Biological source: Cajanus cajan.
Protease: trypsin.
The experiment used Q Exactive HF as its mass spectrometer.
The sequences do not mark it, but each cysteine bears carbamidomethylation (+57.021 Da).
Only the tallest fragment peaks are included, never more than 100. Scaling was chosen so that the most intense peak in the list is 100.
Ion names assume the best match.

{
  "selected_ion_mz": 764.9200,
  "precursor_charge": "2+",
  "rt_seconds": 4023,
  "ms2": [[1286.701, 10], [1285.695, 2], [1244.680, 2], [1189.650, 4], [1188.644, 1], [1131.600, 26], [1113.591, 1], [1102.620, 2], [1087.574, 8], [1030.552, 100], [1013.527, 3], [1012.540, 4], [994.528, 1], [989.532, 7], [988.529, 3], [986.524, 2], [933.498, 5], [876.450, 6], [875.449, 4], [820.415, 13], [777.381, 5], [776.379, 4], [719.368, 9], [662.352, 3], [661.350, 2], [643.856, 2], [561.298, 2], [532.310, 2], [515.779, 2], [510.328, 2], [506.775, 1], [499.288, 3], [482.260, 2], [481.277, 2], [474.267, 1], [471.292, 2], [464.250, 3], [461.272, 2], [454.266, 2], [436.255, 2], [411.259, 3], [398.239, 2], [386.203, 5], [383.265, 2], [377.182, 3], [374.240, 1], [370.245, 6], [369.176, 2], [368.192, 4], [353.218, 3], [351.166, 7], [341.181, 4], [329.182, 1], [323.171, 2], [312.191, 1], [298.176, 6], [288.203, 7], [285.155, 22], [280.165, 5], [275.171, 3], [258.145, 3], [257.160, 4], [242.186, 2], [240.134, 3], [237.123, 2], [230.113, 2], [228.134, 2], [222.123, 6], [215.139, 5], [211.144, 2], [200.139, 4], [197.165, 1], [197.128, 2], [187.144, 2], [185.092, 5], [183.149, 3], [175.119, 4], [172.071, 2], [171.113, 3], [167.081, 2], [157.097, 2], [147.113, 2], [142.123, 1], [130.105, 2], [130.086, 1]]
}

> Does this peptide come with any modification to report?
Modifications to report: none.

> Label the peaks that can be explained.
m/z 175.119: y1
m/z 288.203: y2
m/z 474.267: y4
m/z 561.298: y5
m/z 662.352: y6
m/z 719.368: y7
m/z 820.415: y8
m/z 933.498: y9
m/z 1030.552: y10
m/z 515.779: y10^2
m/z 1131.600: y11
m/z 1244.680: y12
m/z 171.113: b2
m/z 285.155: b3
m/z 398.239: b4
m/z 499.288: b5
m/z 1012.540: y10-H2O
m/z 1013.527: y10-NH3
m/z 506.775: y10-H2O^2
m/z 1113.591: y11-H2O
m/z 481.277: b5-H2O
m/z 482.260: b5-NH3
m/z 257.160: a3
m/z 370.245: a4
m/z 471.292: a5
m/z 172.071: internal GN
m/z 183.149: internal PL-CO
m/z 187.144: internal IT-CO
m/z 197.128: internal IT-H2O
m/z 200.139: internal NI-CO
m/z 211.144: internal PL
m/z 215.139: internal IT
m/z 228.134: internal NI
m/z 312.191: internal ITP
m/z 329.182: internal NIT
m/z 386.203: internal GNIT

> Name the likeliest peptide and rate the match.
LGNITPLTGTSGEIR, 0.99
Probable second peptide in the scan: KLPSILVDEASVQK, 2+, precursor 763.94. Ions: y1 147.113, b2 242.186, y2 275.171, y3 374.240, y4 461.272, y5 532.310, y6 661.350, y7 776.379, y8 875.449, y9 988.529, y11 1188.644, y12 1285.695